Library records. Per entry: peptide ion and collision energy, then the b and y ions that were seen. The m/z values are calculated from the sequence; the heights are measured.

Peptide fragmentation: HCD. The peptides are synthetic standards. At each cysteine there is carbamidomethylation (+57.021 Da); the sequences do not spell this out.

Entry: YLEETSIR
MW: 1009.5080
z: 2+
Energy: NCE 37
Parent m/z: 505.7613
|mass|Relative intensity|ion|
|-----|-----|-----|
|175.1190|27|y1|
|277.1547|15|b2|
|288.2030|6|y2|
|375.2350|10|y3|
|476.2827|35|y4|
|605.3253|38|y5|
|734.3679|100|y6|
|847.4520|23|y7|

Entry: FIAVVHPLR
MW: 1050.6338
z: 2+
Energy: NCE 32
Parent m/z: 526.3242
|mass|Relative intensity|ion|
|-----|-----|-----|
|175.1190|9|y1|
|261.1598|39|b2|
|261.6610|9|y4²⁺|
|288.2030|1|y2|
|311.1952|9|y5²⁺|
|332.1969|33|b3|
|360.7294|10|y6²⁺|
|385.2558|29|y3|
|396.2480|34|y7²⁺|
|431.2653|9|b4|
|452.7900|10|y8²⁺|
|522.3147|40|y4|
|530.3337|2|b5|
|621.3831|44|y5|
|667.3926|2|b6|
|720.4515|25|y6|
|791.4886|100|y7|
|904.5727|3|y8|

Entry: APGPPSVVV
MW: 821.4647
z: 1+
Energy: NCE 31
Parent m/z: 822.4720
|mass|Relative intensity|ion|
|-----|-----|-----|
|169.0972|8|b2|
|217.1547|1|y2|
|226.1186|8|b3|
|323.1714|26|b4|
|420.2242|42|b5|
|500.3079|10|y5|
|507.2562|12|b6|
|597.3607|100|y6|
|606.3246|45|b7|
|654.3821|15|y7|
|705.3930|31|b8|
|751.4349|31|y8|